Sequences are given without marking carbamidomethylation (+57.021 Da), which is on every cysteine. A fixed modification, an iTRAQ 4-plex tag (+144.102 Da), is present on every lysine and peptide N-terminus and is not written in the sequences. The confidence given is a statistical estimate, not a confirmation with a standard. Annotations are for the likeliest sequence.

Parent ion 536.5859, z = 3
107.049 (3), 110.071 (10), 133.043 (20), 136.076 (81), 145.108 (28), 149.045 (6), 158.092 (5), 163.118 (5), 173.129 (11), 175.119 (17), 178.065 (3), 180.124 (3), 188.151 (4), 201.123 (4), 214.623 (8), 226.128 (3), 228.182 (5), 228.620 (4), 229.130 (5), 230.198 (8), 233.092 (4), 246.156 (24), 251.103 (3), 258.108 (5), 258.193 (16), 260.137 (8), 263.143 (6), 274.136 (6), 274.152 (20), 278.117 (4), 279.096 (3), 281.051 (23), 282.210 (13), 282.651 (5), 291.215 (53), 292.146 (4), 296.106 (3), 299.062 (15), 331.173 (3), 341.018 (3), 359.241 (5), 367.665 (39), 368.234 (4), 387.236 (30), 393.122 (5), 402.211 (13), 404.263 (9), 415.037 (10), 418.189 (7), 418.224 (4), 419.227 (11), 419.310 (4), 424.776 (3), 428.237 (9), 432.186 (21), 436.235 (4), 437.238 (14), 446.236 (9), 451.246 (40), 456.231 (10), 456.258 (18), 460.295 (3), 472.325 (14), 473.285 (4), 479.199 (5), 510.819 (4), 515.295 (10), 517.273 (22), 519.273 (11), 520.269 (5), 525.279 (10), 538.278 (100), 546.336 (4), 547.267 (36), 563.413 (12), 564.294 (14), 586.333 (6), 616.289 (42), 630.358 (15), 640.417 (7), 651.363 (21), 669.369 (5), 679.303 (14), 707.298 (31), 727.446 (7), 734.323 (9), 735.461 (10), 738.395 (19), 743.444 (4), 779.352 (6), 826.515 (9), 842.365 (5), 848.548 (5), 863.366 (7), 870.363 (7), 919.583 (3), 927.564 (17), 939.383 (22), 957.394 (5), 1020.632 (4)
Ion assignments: 291.22 (y1 +K), 451.25 (y2 +C), 226.13 (y2^2), 538.28 (y3 +S), 651.36 (y4 +I), 738.40 (y5 +S), 274.15 (b1 +E), 387.24 (b2 +I), 547.27 (b3 +C), 707.30 (b4 +C), 870.36 (b5 +Y), 957.39 (b6 +S), 520.27 (y3-H2O), 939.38 (b6-H2O), 246.16 (a1), 359.24 (a2), 519.27 (a3), 679.30 (a4), 842.37 (a5), 173.13 (SI-CO internal), 201.12 (SI internal), 233.09 (YS-H2O internal), 251.10 (YS internal), 133.04 (imm. C(cam)), 136.08 (imm. Y), 145.11 (whole tag)
Peptide: EICCYSISCK
Certainty: 99%
Modified residues: only the fixed ones
Chemical formula: C61[13C]6H110N16[15N]2O21S3
Monoisotopic mass: 1606.7397 Da
Mass error: -2.4 ppm
Share of listed intensity explained: 48%
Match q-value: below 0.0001

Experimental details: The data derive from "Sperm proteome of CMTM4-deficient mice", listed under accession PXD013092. Source species: Mus musculus. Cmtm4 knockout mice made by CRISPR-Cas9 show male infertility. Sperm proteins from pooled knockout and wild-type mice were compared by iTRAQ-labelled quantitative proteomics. Sample conditions: material: sperm; itraq mix: Cmtm4 knockout and wild type. Proteolysis: trypsin. The mass spectrometer used for acquisition was Q Exactive.